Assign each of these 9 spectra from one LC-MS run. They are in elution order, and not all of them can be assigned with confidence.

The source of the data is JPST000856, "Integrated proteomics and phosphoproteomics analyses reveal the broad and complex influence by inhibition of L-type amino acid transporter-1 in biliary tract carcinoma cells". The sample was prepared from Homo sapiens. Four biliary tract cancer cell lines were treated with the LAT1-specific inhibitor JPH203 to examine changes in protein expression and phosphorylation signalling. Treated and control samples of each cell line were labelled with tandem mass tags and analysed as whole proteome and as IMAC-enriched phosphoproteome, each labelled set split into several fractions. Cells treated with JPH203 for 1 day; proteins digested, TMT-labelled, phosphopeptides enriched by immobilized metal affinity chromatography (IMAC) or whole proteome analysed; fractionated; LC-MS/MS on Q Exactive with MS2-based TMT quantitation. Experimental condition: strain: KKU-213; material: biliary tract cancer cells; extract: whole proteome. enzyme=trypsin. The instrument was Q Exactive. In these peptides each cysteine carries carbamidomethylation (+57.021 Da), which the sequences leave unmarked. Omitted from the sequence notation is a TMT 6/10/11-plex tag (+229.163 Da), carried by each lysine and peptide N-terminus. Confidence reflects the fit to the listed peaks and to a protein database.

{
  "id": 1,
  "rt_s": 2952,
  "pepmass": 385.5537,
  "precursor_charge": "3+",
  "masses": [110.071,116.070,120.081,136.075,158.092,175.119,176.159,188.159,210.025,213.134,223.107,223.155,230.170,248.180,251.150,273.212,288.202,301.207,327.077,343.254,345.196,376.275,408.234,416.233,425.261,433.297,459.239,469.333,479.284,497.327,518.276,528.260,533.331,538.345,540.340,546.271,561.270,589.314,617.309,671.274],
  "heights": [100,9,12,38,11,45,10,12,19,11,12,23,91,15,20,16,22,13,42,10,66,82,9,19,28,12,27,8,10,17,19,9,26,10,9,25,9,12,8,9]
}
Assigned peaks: imm(H) (110.071); y1-NH3 (158.092); y1 (175.119); y3++ (213.134); internal IH-CO (223.155); tag ion (230.170); internal IH (251.150); y2 (288.202); b1 (345.196); y3-NH3 (408.234); y3 (425.261); b2 (459.239); a3 (518.276); b3-H2O (528.260); y4 (538.345); b3 (546.271); a4 (589.314); b4 (617.309)
Best candidate: N[+0.9840]NSAIHIR
ID confidence: 95%
Protein's organism: Homo sapiens

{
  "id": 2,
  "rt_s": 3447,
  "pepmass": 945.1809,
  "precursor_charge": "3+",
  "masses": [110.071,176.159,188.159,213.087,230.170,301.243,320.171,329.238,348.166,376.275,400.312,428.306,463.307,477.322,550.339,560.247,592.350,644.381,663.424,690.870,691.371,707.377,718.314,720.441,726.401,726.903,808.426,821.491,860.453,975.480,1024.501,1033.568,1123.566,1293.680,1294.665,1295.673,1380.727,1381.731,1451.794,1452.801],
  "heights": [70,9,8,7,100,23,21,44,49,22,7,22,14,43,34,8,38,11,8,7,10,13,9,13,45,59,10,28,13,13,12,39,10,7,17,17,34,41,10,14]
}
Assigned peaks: tag ion (230.170); y1 (376.275); y2 (463.307); y3 (550.339)
Best candidate: LGSRLYGPSSVSFADDFVRSSK
ID confidence: 30%
Could also be: EGATGADPLPLETSAESLALSESK picked at isotope +2 - 15%; something else - 55%
More than one peptide fits the precursor and some of the fragments.

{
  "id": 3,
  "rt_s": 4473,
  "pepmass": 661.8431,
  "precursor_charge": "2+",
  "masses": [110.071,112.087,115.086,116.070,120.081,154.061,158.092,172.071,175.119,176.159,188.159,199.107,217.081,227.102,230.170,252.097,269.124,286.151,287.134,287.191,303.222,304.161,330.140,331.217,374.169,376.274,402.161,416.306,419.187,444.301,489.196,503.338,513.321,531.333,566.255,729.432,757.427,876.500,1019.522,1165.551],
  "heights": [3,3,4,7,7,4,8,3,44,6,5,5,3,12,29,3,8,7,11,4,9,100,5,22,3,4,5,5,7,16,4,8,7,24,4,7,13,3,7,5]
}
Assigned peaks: imm(R-NH3) (112.087); imm(F) (120.081); y1-NH3 (158.092); y1 (175.119); internal PE-CO (199.107); internal PE (227.102); tag ion (230.170); y2-H2O (286.151); y2-NH3 (287.134); a1 (303.222); y2 (304.161); b1 (331.217); internal PEF (374.169); y3-NH3 (402.161); a2 (416.306); y3 (419.187); b2 (444.301); internal PEFN[+0.9840] (489.196); a3 (503.338); b3-H2O (513.321); b3 (531.333); y4 (566.255); a5 (729.432); b5 (757.427); b7 (1019.522)
Best candidate: TLSPEFN[+0.9840]ER
ID confidence: 99%
Protein's organism: Homo sapiens

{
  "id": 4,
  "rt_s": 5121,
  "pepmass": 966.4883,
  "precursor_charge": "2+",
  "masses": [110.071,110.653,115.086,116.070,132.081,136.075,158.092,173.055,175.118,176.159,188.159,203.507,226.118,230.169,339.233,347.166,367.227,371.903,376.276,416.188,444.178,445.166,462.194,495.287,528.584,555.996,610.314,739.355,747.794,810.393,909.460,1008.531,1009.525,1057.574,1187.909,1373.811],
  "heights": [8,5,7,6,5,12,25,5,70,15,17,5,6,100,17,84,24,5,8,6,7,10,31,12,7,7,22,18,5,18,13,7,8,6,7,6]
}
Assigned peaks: imm(H) (110.071); imm(Y) (136.075); y1-NH3 (158.092); internal N[+0.9840]G (173.055); y1 (175.118); tag ion (230.169); a1 (339.233); y3 (347.166); b1 (367.227); y4-NH3 (445.166); y4 (462.194); b2 (495.287); b3 (610.314); b4 (739.355); b5 (810.393); b6 (909.460); b7 (1008.531); b7 M+1 (1009.525)
Best candidate: HQDEAVVLSYVN[+0.9840]GDR
ID confidence: 90%
Protein's organism: Homo sapiens

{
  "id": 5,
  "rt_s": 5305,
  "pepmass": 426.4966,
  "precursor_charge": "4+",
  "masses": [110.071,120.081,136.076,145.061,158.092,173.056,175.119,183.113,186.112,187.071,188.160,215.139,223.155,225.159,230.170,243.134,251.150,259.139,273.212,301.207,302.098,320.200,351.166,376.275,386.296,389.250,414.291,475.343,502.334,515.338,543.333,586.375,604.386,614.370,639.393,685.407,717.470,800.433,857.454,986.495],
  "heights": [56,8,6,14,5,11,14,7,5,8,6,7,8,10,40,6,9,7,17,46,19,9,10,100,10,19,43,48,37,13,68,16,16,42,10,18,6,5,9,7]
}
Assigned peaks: internal N[+0.9840]G-CO (145.061); internal N[+0.9840]G (173.056); internal AN[+0.9840] (187.071); internal LE-CO (215.139); tag ion (230.170); internal LE (243.134); a1 (273.212); b1 (301.207); internal N[+0.9840]GE (302.098); y1 (376.275); a2 (386.296); b2 (414.291); y2 (475.343); a3 (515.338); b3 (543.333); y3-H2O (586.375); y3 (604.386); b4 (614.370); b5 (685.407); y4 (717.470); b6 (800.433); b7 (857.454); b8 (986.495)
Best candidate: ALEAAN[+0.9840]GELEVK
ID confidence: 99%
Protein's organism: Homo sapiens

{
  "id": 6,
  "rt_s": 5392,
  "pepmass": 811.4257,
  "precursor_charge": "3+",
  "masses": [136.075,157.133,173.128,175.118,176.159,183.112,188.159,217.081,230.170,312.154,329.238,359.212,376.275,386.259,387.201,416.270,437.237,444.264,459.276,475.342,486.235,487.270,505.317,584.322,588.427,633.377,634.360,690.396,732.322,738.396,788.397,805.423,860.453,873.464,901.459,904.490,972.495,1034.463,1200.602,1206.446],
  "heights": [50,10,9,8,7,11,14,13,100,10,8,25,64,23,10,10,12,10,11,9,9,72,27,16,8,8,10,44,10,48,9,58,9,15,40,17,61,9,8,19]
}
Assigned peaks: imm(Y) (136.075); internal DT (217.081); tag ion (230.170); b1 (359.212); y1 (376.275); a2 (459.276); internal PPGYA (486.235); b2 (487.270); y2 (505.317); b3 (584.322); y3 (633.377); y4 (690.396); b5 (738.396); y5-NH3 (788.397); y5 (805.423); a6 (873.464); b6 (901.459); y6 (904.490); b7 (972.495); b9 (1200.602)
Best candidate: EQPPGYAIDTVQVN[+0.9840]GQEK
ID confidence: 99%
Protein's organism: Homo sapiens

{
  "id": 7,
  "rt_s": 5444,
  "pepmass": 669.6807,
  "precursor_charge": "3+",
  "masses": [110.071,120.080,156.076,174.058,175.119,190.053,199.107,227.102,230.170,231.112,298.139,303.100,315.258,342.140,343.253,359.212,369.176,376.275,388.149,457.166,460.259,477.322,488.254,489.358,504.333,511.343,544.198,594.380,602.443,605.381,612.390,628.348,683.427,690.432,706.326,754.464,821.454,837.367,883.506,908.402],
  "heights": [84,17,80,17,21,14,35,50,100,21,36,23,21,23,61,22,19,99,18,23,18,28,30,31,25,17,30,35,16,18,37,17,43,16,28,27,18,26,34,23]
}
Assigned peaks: imm(H) (110.071); y1 (156.076); tag ion (230.170); internal AEP (298.139); a1 (315.258); y3 (342.140); b1 (343.253); internal AAEP (369.176); y4 (457.166); b3 (511.343); y5 (544.198); b4-H2O (594.380); b4 (612.390); b5 (683.427); b6 (754.464); b7 (883.506)
Best candidate: LPATAAEPEAAVISN[+0.9840]GEH
ID confidence: 98%
Protein's organism: Homo sapiens

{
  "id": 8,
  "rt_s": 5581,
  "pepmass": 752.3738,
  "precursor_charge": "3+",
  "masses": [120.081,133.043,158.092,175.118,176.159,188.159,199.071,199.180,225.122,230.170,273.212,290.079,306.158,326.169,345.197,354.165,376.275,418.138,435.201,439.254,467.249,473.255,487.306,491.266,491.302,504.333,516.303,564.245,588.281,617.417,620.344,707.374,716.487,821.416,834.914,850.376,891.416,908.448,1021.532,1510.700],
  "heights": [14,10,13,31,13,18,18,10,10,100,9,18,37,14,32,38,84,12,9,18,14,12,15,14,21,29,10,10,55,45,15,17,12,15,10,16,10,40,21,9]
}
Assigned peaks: imm(F) (120.081); y1-NH3 (158.092); y1 (175.118); tag ion (230.170); y2 (306.158); b1 (345.197); y3 (435.201); b3 (473.255); y4 (564.245); b4 (588.281); b6 (850.376)
Best candidate: DAGN[+0.9840]FDQNKLEEEMR
ID confidence: 99%
Protein's organism: Homo sapiens

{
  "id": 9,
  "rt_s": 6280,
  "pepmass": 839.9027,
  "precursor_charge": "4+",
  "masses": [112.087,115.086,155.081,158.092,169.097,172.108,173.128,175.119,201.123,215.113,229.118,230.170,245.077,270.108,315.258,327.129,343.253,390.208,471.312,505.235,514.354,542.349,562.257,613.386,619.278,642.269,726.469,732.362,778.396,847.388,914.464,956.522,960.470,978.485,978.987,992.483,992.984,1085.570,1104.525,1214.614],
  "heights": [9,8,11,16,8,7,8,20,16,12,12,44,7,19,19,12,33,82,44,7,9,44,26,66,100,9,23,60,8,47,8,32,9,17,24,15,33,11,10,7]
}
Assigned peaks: imm(R-NH3) (112.087); internal PG (155.081); y1-NH3 (158.092); internal PA (169.097); internal SL-CO (173.128); y1 (175.119); internal SL (201.123); y2-NH3 (215.113); internal LD (229.118); tag ion (230.170); internal DE (245.077); internal PGN[+0.9840] (270.108); a1 (315.258); internal PGN[+0.9840]G (327.129); b1 (343.253); y4 (390.208); b2 (471.312); y5 (505.235); a3 (514.354); b3 (542.349); y6 (562.257); b4 (613.386); y7 (619.278); b5 (726.469); y8 (732.362); b13++ (778.396); y9 (847.388); b7 (956.522); y10 (960.470); b17++ (992.483); b17++ M+1 (992.984); b8 (1085.570); y12 (1104.525); b9 (1214.614)
Best candidate: LQAALDDEEAGGRPAMEPGN[+0.9840]GSLDLGGDSAGR
ID confidence: 90%
Protein's organism: Homo sapiens